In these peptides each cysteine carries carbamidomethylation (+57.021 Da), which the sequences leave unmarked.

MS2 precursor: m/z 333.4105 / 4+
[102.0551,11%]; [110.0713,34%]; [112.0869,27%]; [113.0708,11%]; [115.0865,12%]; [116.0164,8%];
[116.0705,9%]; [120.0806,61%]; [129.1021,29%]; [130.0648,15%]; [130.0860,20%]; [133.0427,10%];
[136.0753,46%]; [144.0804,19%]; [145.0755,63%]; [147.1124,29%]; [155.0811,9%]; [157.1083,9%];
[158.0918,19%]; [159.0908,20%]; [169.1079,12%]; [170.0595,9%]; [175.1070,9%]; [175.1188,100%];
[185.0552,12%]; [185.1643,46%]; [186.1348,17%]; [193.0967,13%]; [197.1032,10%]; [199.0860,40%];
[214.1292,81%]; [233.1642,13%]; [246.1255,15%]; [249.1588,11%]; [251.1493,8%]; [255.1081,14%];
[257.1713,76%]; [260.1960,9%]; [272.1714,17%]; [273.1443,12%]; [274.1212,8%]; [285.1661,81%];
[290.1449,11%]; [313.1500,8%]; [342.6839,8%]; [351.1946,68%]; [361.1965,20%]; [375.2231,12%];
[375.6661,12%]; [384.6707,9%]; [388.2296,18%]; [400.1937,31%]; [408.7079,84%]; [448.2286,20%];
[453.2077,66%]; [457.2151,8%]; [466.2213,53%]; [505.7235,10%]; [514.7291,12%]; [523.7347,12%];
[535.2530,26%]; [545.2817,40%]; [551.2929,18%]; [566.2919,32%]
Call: RGADDDRPSWR (confidence 0.99)
Modified residues: none
Chemical formula: C54H83N21O19
Theoretical neutral mass: 1329.6174 Da
Mass error: -3.4 ppm
Bonds covered: 9 of 10
Taxon: Homo sapiens
Measured neutral mass: 1329.613 Da
Residues whose order the peaks leave open: R1-G2
Peak assignments: y1 (175.1188), y2 (361.1965), y3 (448.2286), y4 (545.2817), y4 2+ (273.1443), y5 2+ (351.1946), y6 2+ (408.7079), y7 2+ (466.2213), y8 2+ (523.7347), b2 (214.1292), b3 (285.1661), b4 (400.1937), y1-H2O (157.1083), y1-NH3 (158.0918), y5-NH3 2+ (342.6839), y7-H2O 2+ (457.2151), y8-H2O 2+ (514.7291), b2-NH3 (197.1032), b7-H2O 2+ (384.6707), a2 (186.1348), a3 (257.1713), immonium R-NH3 (112.0869), immonium W (159.0908)

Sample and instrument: The sample was prepared from Homo sapiens. The sample: material: colorectal tissue, microdissected cells (FFPE); clinical group: cancer. Protein cleavage by trypsin. MS2 fragmentation method: HCD.